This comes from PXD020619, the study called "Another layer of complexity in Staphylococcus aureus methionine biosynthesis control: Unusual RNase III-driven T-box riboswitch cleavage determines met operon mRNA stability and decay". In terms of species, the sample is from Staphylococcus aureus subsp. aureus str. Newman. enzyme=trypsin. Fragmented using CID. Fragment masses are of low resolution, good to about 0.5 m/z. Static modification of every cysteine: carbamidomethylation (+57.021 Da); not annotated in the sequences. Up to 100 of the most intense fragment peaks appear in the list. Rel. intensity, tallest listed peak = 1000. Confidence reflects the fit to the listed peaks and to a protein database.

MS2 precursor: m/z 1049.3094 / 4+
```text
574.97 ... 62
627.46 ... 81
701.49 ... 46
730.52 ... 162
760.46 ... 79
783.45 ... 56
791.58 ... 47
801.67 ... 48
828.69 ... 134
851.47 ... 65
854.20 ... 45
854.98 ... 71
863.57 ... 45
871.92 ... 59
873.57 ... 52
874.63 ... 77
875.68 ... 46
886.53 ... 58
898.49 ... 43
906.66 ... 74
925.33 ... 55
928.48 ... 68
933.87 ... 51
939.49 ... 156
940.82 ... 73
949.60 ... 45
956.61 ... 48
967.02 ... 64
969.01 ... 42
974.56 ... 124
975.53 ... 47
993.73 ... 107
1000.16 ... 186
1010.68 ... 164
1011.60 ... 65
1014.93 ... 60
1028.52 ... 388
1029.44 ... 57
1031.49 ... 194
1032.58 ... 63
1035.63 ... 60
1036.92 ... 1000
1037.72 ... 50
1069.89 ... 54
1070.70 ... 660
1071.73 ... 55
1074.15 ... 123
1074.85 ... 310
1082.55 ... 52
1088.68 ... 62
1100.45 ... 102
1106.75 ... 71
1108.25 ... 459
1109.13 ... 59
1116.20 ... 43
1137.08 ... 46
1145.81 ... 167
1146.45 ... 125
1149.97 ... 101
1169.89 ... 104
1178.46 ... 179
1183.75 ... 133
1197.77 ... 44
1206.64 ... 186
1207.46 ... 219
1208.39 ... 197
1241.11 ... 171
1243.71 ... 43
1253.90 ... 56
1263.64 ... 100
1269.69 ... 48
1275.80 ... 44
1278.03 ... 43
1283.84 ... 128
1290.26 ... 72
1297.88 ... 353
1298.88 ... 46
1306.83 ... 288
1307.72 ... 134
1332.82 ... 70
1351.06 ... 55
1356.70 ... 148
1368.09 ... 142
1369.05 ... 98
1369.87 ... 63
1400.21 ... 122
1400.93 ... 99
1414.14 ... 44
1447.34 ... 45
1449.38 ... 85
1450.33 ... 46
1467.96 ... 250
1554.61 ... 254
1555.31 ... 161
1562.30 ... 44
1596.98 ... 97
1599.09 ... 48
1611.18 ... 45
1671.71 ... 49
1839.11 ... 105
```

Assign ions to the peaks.
y9 = 1031.49; y15 2+ = 828.69; y21 2+ = 1149.97; y22 2+ = 1178.46; y23 2+ = 1206.64; y24 2+ = 1263.64; y25 2+ = 1306.83; y26 2+ = 1356.70; y27 2+ = 1400.21; y28 2+ = 1449.38; y30 2+ = 1554.61; y30 3+ = 1036.92; y32 3+ = 1108.25; y33 3+ = 1145.81; b7 = 760.46; b8 = 873.57; b9 = 974.56; b10-NH3 = 1070.70; y20 2+ or y10-H2O = 1100.45; b12 or y25-H2O 2+ = 1297.88; b9 iso1 = 975.53; y9 iso1 = 1032.58; b10-NH3 iso1 = 1071.73

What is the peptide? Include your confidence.
AQQFVDALTLPLVSVSLGGVETILSHPATMSHAALPEEVR(+10) - secure

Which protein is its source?
cysteine-S-conjugate beta-lyase (NWMN_0350, A0A0H3K6W7), residues 303 to 342.

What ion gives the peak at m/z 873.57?
Identity of m/z 873.57: b8 - the first 8 residues (AQQFVDAL), charge 1+.

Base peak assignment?
The m/z 1036.92 peak is y30 3+, meaning the last 30 residues (PLVSVSLGGVETILSHPATMSHAALPEEVR), charge 3+.

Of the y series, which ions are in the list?
y9, y15, y21, y22, y23, y24, y25, y26, y27, y28, y30, y32 and y33.